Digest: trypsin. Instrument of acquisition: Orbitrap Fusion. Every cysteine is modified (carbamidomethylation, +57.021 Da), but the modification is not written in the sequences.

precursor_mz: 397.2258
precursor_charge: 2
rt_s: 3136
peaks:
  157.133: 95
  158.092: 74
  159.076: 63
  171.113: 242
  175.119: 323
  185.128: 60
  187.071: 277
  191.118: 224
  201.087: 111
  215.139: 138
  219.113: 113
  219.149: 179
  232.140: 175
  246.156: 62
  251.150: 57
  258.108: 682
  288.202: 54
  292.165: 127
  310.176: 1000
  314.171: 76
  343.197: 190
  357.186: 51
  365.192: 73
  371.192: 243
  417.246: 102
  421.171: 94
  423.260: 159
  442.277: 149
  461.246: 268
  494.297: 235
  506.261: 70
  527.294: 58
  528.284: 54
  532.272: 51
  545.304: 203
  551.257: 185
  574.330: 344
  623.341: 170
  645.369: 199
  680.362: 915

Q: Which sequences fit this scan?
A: LGEAIYK
Chance of being right: 99%

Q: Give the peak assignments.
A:
b2 171.113
int. GEA 258.108
y2-H2O 292.165
y2 310.176
int. EAI 314.171
a4 343.197
b4 371.192
y3 423.260
y4 494.297
y5 623.341
y6 680.362

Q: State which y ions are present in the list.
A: y2, y3, y4, y5 and y6.

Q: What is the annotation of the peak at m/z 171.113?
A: At m/z 171.113: b2, corresponding to the first 2 residues (LG), charge 1+.

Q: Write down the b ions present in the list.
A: b2 and b4.